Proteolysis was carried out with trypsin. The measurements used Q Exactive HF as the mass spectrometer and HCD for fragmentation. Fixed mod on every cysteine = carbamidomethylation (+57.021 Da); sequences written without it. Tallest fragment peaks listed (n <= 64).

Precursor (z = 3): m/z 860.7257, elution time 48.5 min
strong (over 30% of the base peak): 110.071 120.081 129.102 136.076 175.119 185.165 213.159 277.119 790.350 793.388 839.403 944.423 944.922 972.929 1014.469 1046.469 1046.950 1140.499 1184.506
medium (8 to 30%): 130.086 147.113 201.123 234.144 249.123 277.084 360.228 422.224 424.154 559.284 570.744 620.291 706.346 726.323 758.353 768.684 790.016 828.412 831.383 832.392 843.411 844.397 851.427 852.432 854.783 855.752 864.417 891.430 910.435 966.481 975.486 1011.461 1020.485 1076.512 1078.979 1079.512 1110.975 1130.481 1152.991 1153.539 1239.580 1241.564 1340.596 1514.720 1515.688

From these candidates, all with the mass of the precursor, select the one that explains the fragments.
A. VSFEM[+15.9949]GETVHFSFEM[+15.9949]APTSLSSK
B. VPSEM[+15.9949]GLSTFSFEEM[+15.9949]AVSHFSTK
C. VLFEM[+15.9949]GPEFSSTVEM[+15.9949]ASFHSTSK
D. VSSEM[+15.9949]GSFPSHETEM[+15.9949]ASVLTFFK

The answer is C. Compare the matched b and y ions: 3 for A, 4 for B, 22 for C and 1 for D.

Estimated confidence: high, 99%
Interpreted peaks:
- y1+, 147.11
- y2+, 234.14
- y4+, 422.22
- y5+, 559.28
- y6+, 706.35
- y7+, 793.39
- y8+, 864.42
- y9+, 1011.46
- y10+, 1140.50
- y10++, 570.74
- y11+, 1239.58
- y11++, 620.29
- y12+, 1340.60
- y15++, 831.38
- y17++, 944.42
- y18++, 972.93
- y19++, 1046.47
- y20++, 1110.98
- y21++, 1184.51
- b2+, 213.16
- b3+, 360.23
- b10+, 1153.54
- y1-H2O+, 129.10
- y1-NH3+, 130.09
- y20-CH4SO++, 1078.98
- a2+, 185.17
- internal TV, 201.12
- internal FE-CO, 249.12
- internal EM[+15.9949], 277.08
- internal FE, 277.12
- internal FEM[+15.9949], 424.15
- imm(H), 110.07
- imm(F), 120.08
- y17++ isotope, 944.92